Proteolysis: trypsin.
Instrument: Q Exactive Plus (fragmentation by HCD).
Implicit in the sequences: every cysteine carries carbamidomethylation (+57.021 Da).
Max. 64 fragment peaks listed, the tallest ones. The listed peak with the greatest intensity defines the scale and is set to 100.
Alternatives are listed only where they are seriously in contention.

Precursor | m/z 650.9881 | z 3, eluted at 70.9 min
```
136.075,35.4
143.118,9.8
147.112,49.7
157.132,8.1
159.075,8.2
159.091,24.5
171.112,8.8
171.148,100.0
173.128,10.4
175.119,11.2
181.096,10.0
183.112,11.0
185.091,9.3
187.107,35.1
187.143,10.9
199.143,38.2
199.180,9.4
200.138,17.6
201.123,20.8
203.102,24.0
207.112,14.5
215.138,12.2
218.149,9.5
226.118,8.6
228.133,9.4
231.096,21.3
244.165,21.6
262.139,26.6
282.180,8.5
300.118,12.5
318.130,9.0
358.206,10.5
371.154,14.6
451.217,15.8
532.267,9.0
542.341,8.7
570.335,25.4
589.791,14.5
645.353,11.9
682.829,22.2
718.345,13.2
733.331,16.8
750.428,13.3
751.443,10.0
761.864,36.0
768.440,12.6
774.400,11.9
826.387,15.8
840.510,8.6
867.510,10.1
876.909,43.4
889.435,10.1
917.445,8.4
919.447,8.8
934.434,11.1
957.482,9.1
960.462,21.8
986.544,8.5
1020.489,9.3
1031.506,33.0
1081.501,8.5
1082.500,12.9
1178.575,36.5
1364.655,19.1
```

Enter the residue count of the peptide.
Its length is 18 residues.

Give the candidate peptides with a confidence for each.
VVTESAWFAARPSGTEDK
Confidence: secure, 99%

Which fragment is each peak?
171.148 -> a2; 147.112 -> y1; 876.909 -> y16^2; 199.143 -> b2; 1178.575 -> y11; 761.864 -> y14^2; 1031.506 -> y10; 262.139 -> y2; 159.091 -> W immonium; 203.102 -> int TE-28; 682.829 -> y12^2; 960.462 -> y9; 231.096 -> int TE; 201.123 -> int VT; 1364.655 -> y12; 733.331 -> y7; 826.387 -> y15^2; 589.791 -> y11^2; 718.345 -> y13^2; 300.118 -> int TES-18; 183.112 -> int VT-18; 173.128 -> int VT-28; 889.435 -> y8; 185.091 -> int PS; 318.130 -> int TES; 282.180 -> b3-18; 917.445 -> y17-18^2; 159.075 -> int SA

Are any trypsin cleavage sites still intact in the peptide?
Count: 0.